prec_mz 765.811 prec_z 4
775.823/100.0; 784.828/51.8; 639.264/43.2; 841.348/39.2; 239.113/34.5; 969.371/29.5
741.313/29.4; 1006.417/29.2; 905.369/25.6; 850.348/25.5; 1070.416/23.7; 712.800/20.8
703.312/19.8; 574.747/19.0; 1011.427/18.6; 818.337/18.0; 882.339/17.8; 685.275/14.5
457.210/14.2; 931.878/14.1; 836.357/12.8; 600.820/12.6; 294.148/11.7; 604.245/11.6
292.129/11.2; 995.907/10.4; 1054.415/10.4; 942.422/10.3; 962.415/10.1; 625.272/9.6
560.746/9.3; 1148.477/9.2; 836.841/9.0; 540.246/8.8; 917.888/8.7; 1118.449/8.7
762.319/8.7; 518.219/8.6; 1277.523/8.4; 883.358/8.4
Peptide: THGHGQTYEHEFGSMYQTSDYM[+15.9949]YM[+15.9949]K (prob. 99%)
Modifications: oxidation on M22 and oxidation on M24
Molecular formula: C132H182N34O45S3
Matched intensity: 83%
Precursor neutral mass: 3059.215 Da
Order taken from the database: T1-H2, G3-E9, D20-Y21, M24-K25
Annotation: 239.113 b(2), 292.129 int(YQ), 294.148 y(2), 457.210 y(3), 540.246 y(4)-CH4SO, 574.747 b(10)^2+, 604.245 y(4), 639.264 b(11)^2+, 703.312 y(5)-CH4SO, 712.800 b(12)^2+, 741.313 b(13)^2+, 775.823 b(14)-H2O^2+, 784.828 b(14)^2+, 818.337 y(6)-CH4SO, 841.348 b(15)-H2O^2+, 850.348 b(15)^2+, 882.339 y(6), 883.358 y(14)-H2O^2+, 905.369 y(7)-CH4SO, 931.878 b(16)^2+, 969.371 y(7), 995.907 b(17)^2+, 1006.417 y(8)-CH4SO, 1011.427 b(9), 1070.416 y(8), 1148.477 b(10), 1277.523 b(11)

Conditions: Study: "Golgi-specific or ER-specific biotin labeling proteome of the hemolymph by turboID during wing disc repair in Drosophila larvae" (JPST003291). This one is from Drosophila melanogaster. For digestion, trypsin was used. Spectra from Q Exactive, fragmentation method HCD.